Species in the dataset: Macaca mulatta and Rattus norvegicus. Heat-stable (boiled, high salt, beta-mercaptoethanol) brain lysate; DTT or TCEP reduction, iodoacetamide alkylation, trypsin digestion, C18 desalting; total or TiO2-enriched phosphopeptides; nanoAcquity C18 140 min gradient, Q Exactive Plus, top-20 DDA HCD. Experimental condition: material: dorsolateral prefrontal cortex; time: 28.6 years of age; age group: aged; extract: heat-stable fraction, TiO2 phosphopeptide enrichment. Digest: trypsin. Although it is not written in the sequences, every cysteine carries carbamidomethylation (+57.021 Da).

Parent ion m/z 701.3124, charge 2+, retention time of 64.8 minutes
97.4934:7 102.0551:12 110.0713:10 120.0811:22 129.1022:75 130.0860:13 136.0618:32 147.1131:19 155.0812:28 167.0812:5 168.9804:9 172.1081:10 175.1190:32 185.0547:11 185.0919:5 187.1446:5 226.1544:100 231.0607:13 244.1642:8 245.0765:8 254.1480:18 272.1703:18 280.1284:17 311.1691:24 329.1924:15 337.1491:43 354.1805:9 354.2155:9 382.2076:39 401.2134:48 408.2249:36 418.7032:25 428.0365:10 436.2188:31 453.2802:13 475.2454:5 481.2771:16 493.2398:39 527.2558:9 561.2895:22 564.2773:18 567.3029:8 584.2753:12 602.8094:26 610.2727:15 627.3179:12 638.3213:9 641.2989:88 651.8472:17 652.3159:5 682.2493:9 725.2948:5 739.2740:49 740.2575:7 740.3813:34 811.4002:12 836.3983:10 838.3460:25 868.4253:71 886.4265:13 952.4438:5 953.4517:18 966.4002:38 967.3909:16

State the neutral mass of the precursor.
In daltons, 1400.610, from (m/z − 1.00728) × 2.

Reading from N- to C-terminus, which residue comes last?
Arginine, written R.

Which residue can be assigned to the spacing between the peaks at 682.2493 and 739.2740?
The two peaks differ by 57.0247; this matches glycine (G), residue mass 57.0215.

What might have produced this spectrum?
(pyro)-QAPGVGAVGGGS(ph)PER, high

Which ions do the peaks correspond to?
imm E	102.0551
a(2)	155.0812
y(1)	175.1190
internal PGV	254.1480
b(3)	280.1284
internal PGVG	311.1691
b(4)	337.1491
internal PGVGA	382.2076
y(3)	401.2134
a(5)	408.2249
b(5)	436.2188
internal PGVGAV	481.2771
b(6)	493.2398
y(5)-H3PO4	527.2558
y(13)-H3PO4 2+	561.2895
b(7)	564.2773
y(6)-H3PO4	584.2753
y(13) 2+	610.2727
y(7)-H3PO4	641.2989
parent-H3PO4 2+	652.3159
y(6)	682.2493
y(7)	739.2740
y(9)-H3PO4	811.4002
y(8)	838.3460
y(10)-H3PO4	868.4253
y(10)	966.4002